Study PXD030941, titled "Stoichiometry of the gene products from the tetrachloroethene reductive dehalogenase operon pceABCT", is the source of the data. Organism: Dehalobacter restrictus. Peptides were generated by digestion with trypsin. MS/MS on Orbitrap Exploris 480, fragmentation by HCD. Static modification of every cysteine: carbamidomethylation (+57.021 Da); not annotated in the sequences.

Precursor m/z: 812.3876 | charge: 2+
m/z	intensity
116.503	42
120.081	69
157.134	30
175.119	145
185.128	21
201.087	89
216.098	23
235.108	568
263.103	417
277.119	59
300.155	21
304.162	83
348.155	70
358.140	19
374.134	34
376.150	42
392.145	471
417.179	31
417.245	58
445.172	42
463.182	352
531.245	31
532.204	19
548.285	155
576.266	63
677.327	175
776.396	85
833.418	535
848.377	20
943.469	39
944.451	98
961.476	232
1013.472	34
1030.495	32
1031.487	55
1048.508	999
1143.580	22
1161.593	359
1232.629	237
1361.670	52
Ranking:
1) DFEALSQGVEMIER: 99%
Modifications: none; Share of listed intensity explained: 96%; From protein: Protein GrpE (grpE, A0A857DHN0); Organism: Dehalobacter restrictus; Precursor neutral mass: 1622.761 Da
Assigned peaks: 120.081 imm. F | 157.134 int(AL-CO) | 175.119 y1 | 185.128 int(AL) | 201.087 int(EA) | 216.098 int(SQ) | 235.108 a2 | 263.103 b2 | 277.119 int(FE) | 304.162 y2 | 348.155 int(FEA) | 374.134 b3-H2O | 392.145 b3 | 417.179 int(GVEM) | 417.245 y3 | 445.172 b4-H2O | 463.182 b4 | 548.285 y4 | 576.266 b5 | 677.327 y5 | 776.396 y6 | 833.418 y7 | 848.377 b8 | 943.469 y8-H2O | 944.451 y8-NH3 | 961.476 y8 | 1030.495 y9-H2O | 1031.487 y9-NH3 | 1048.508 y9 | 1143.580 y10-H2O | 1161.593 y10 | 1232.629 y11 | 1361.670 y12